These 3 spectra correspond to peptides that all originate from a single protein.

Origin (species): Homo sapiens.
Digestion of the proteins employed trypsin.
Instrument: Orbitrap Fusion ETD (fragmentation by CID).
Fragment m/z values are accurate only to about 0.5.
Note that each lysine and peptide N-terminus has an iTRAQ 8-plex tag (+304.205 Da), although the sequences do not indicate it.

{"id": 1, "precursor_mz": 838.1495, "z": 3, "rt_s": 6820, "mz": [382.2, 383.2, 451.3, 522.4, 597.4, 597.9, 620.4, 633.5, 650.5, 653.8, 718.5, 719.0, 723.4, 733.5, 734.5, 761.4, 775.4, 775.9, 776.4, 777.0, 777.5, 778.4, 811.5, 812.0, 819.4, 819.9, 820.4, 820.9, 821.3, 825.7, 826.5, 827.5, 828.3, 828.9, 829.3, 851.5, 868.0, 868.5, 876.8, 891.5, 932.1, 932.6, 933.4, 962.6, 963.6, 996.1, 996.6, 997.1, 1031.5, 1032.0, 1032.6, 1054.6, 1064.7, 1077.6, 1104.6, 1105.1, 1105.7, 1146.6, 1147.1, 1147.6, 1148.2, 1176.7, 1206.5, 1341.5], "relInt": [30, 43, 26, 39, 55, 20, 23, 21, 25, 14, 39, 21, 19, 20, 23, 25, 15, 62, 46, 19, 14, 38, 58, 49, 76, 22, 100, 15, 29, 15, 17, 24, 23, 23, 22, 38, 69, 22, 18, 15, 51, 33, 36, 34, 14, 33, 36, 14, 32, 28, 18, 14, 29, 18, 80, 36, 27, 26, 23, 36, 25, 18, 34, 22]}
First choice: NKLNDLEDALQQAK
Reliability: 0.99
Other contenders: none
Peak annotations: {"b10++": 868.0, "b8++": 775.9, "b9++": 811.5, "b5++": 597.4, "b11++": 932.1, "y2": 522.4, "y4": 778.4, "b2": 851.5, "y6": 962.6, "y8": 1206.5, "b12++": 996.1, "b13++": 1031.5, "y1": 451.3, "y3": 650.5, "y4-NH3": 761.4, "b5-NH3": 1176.7, "y7": 1077.6, "y5": 891.5, "y11++": 775.4, "y6 isotope": 963.6, "b6++": 653.8}

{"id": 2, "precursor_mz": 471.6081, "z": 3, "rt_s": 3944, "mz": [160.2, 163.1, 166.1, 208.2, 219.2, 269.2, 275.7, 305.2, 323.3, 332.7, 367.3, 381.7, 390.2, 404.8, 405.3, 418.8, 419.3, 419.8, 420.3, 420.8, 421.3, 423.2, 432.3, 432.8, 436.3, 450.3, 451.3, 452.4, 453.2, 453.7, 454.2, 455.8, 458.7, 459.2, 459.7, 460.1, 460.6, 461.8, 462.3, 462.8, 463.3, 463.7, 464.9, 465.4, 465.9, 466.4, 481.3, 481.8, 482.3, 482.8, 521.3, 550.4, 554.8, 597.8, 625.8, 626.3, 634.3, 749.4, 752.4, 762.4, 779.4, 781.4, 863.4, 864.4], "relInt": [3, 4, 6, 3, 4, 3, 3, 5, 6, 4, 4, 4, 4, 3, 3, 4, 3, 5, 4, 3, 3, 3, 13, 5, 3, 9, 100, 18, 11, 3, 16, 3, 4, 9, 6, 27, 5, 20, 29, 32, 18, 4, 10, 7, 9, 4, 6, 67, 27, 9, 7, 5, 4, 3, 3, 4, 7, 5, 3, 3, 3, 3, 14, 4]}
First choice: SEIDNVK
Reliability: 0.99
Other contenders: none
Peak annotations: {"y1": 451.3, "b6++": 481.8, "y1 isotope": 452.4, "b5": 863.4, "b5++": 432.3, "b3": 634.3, "b2": 521.3, "y2": 550.4, "b4": 749.4, "b5 isotope": 864.4, "y4++": 390.2, "y4": 779.4}

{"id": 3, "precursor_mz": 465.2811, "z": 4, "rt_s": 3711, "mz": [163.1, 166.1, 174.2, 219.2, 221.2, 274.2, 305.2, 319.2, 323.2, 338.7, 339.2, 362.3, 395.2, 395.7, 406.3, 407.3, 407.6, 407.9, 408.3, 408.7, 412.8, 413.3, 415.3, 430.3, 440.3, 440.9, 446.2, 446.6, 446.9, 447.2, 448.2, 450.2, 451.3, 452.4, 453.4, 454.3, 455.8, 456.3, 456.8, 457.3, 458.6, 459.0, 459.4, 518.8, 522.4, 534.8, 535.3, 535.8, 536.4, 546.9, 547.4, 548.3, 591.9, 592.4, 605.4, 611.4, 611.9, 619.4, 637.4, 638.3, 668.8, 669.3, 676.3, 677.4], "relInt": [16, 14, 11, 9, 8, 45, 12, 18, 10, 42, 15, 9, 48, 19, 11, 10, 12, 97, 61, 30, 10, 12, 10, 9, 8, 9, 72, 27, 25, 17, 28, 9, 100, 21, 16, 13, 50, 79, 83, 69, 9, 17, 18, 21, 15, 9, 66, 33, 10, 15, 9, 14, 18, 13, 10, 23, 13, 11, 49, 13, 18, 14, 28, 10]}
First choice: GENALKDAK
Reliability: 0.99
Other contenders: none
Peak annotations: {"y1": 451.3, "y7+++": 456.8, "y4++": 535.3, "y3": 637.4, "b5++ or y5+++": 395.2, "b4++": 338.7, "b4": 676.3, "b6++": 611.4, "y1 isotope": 452.4, "b7++": 668.8, "y5++": 591.9, "y2": 522.4, "y3 isotope": 638.3, "b4 isotope": 677.4, "b3": 605.4, "b1": 362.3}

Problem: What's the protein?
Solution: Keratin, type II cytoskeletal 1 (KRT1, P04264).

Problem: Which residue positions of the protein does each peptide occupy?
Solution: SEIDNVK (410-416), GENALKDAK (433-441), NKLNDLEDALQQAK (442-455).

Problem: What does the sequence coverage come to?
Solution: Residues covered: 30; residues in the protein: 644; coverage: 5%.